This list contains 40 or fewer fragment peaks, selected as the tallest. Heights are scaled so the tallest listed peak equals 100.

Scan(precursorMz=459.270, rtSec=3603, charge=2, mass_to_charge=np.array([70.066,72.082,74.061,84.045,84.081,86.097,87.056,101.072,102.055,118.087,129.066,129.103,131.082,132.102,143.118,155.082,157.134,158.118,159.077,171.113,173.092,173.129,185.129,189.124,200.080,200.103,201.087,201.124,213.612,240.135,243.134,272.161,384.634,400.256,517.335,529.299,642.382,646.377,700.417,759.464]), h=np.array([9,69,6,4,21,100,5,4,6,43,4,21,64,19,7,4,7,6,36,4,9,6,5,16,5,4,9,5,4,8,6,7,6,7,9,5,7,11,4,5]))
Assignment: SAIEKSIGI (0.65) / SALEKSLAV (0.25)
The evidence is split between these peptides.
Measured neutral mass: 916.525 Da
Labelled peaks (top candidate):
  84.045 Imm-E-18
  84.081 Imm-K-17
  86.097 Imm-L/I
  102.055 Imm-E
  131.082 a(2)
  132.102 y(1)
  157.134 internal AI-28
  159.077 b(2)
  171.113 y(2)-18
  173.129 internal SI-28
  185.129 internal AI
  189.124 y(2)
  201.124 internal SI
  243.134 internal IE
  272.161 b(3)
  517.335 y(5)
  529.299 b(5)
  646.377 y(6)
  759.464 y(7)

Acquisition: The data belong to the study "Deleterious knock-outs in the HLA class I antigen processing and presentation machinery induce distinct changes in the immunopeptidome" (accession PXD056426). Biological source: Homo sapiens. Sample details: strain: HAP1; material: cultured cells; extract: HLA class I immunopeptides (W6/32 immunoprecipitation). The experiment did not involve protease digestion of the sample. The instrument was Q Exactive HF, and the fragmentation method was HCD.